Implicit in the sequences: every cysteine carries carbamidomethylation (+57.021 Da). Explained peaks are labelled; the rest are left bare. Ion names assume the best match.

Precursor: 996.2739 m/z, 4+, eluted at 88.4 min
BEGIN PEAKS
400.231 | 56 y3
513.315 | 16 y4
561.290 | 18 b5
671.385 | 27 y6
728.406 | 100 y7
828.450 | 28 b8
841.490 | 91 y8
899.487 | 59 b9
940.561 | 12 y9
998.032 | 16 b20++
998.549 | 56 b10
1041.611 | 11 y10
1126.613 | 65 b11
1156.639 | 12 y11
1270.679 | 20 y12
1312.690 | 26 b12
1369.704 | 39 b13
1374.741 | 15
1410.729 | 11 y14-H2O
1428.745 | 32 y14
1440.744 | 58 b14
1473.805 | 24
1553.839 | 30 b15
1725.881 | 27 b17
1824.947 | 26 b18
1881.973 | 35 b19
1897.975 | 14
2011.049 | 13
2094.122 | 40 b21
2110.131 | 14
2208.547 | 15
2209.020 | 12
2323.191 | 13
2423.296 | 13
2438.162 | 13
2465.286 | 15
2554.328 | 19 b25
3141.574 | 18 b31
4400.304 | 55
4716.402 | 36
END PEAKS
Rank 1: RHD(-18.01)GLPGLAVQWGAIGDVGIVLEAM(+15.99)GTNDTVIGGTLPQR
Estimated probability: 80%
Other candidates: none in contention
Neutral mass: 3981.066 Da

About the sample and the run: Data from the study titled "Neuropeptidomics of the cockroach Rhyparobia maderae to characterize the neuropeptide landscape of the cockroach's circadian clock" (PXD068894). Sample details: organism: Rhyparobia maderae; material: brain and retrocerebral complex; health: healthy adult male; extract: 50% methanol, 1% formic acid. The protein sample was treated with trypsin for digestion. The experiment used Q Exactive Plus as its mass spectrometer.